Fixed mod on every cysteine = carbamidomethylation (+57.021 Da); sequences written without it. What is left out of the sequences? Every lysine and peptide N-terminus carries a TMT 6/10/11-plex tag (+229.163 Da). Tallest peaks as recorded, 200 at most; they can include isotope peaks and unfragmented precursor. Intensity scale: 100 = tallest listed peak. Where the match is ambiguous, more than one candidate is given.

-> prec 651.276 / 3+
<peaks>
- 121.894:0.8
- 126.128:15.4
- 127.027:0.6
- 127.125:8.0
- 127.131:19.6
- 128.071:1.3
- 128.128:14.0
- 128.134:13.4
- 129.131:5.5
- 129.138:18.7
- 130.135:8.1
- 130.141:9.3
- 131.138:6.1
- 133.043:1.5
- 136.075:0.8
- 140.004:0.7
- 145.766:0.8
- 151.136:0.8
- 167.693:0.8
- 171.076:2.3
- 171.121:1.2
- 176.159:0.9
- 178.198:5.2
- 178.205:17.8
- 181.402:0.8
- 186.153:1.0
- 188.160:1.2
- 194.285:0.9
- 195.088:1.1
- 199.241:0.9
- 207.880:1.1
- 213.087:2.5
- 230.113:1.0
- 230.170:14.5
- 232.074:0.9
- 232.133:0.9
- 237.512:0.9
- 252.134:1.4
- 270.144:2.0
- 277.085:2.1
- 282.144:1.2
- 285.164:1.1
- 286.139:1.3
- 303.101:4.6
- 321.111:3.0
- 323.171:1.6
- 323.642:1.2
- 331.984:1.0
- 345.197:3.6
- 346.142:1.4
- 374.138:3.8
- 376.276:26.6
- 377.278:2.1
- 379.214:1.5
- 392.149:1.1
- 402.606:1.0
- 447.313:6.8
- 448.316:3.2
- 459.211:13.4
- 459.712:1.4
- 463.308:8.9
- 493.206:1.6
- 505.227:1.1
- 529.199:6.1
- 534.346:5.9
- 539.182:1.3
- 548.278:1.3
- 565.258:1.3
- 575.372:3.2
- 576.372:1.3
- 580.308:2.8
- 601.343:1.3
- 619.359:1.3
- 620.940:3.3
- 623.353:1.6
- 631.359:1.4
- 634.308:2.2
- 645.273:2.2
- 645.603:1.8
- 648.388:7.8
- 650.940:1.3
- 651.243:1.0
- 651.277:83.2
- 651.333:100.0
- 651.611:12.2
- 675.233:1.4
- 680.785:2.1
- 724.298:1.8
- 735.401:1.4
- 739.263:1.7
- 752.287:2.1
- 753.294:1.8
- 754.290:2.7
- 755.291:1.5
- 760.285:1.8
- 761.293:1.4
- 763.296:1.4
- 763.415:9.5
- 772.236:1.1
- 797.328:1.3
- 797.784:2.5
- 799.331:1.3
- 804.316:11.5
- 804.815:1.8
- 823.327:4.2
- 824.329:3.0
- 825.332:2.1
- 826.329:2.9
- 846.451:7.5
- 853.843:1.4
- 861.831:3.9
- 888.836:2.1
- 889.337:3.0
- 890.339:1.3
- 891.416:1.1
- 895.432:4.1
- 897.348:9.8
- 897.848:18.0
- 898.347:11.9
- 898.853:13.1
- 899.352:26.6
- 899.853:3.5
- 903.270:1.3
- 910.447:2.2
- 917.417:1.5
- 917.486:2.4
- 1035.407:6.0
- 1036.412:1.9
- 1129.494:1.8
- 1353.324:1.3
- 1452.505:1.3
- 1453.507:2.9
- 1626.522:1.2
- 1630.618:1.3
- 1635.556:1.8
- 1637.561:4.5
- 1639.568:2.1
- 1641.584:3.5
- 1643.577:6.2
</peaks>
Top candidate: DCSCAPDCCQAK with a sodium ion in place of a proton (+21.982 Da); the site is not settled [good]
Annotation: 651.277 (precursor+++), 376.276 (y1), 127.131 (reporter), 129.138 (reporter), 126.128 (reporter), 230.170 (intact tag), 128.128 (reporter), 128.134 (reporter), 651.611 (precursor+++ iso1), 804.316 (y11++), 130.141 (reporter), 130.135 (reporter), 127.125 (reporter), 447.313 (y2), 131.138 (reporter), 129.131 (reporter), 823.327 (b5), 895.432 (y5), 345.197 (b1), 575.372 (y3), 448.316 (y2 iso1), 824.329 (b5 iso1), 645.273 (precursor-H2O+++), 377.278 (y1 iso1), 825.332 (b5 iso2), 752.287 (b4), 680.785 (y9++), 753.294 (b4 iso1), 724.298 (y10++), 645.603 (precursor-H2O+++ iso1), 1129.494 (y7), 804.815 (y11++ iso1), 133.043 (imm(C(cam))), 735.401 (y4), 576.372 (y3 iso1), 505.227 (b2)

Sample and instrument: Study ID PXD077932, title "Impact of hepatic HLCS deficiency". The sample under study is from Mus musculus. Sample conditions: run type: fraction series; material: liver; genotype: Hlcs floxed; time: 24 h fasted; tmt mix: eGFP-injected control and iCre-injected Hlcs liver knockout; fraction: 12. Protein cleavage by trypsin. Note that the data were acquired on Orbitrap Fusion Lumos with HCD fragmentation.